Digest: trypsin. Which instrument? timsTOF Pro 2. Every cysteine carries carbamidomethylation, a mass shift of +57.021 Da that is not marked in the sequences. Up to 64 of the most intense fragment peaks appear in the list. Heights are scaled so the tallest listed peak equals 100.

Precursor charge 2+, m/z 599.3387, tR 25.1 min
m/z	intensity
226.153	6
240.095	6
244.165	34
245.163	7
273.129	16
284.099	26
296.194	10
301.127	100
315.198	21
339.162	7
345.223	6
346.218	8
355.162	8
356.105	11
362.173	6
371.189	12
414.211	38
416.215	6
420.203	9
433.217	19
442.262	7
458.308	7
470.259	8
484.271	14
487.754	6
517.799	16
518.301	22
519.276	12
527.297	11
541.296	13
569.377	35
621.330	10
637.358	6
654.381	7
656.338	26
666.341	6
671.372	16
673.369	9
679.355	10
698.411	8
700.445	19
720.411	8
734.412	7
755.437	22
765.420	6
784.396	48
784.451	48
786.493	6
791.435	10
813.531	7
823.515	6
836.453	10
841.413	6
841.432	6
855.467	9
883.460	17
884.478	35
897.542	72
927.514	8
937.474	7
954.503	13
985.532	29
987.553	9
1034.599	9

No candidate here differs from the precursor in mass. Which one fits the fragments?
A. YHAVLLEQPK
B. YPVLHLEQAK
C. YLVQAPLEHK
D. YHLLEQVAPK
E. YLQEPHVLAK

Answer: D (YHLLEQVAPK). A count of matched b and y ions gives 6 for A, 2 for B, 2 for C, 14 for D and 2 for E.

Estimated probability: 99%
Ion assignments: 301.127 (b2) | 897.542 (y8) | 784.396 (b6) | 784.451 (y7) | 414.211 (b3) | 244.165 (y2) | 656.338 (b5) | 315.198 (y3) | 883.460 (b7) | 273.129 (a2) | 517.799 (y9++) | 671.372 (y6) | 484.271 (internal LLEQ) | 954.503 (b8) | 371.189 (internal LEQ) | 527.297 (b4) | 1034.599 (y9) | 855.467 (a7) | 470.259 (internal LEQV) | 937.474 (b8-NH3) | 226.153 (y2-H2O)